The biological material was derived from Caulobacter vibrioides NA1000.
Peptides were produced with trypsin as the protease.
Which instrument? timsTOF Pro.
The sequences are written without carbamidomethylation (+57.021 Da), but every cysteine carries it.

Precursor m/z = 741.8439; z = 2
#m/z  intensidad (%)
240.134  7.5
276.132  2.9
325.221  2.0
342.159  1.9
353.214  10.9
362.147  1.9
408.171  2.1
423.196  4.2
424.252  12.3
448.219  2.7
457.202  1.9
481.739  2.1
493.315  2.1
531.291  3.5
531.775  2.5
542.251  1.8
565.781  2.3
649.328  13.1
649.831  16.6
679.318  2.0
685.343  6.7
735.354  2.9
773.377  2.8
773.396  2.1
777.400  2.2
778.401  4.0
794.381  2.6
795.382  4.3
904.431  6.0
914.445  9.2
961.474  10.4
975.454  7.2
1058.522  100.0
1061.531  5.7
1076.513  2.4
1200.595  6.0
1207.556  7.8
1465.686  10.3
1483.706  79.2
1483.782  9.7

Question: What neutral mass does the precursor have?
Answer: 1481.673 Da, from (m/z − 1.00728) × 2.

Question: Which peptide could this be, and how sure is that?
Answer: FQMTAMNQQLDR - 99%

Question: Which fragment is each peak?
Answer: 531.291 is y4, 773.396 is y6, 904.431 is y7, 975.454 is y8, 1076.513 is y9, 1207.556 is y10, 276.132 is b2, 1058.522 is y9-18

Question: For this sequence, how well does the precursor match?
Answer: -1.5 ppm, based on a calculated m/z of 741.8450.

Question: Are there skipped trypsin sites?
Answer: Missed cleavages: none.

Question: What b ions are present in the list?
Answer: b2.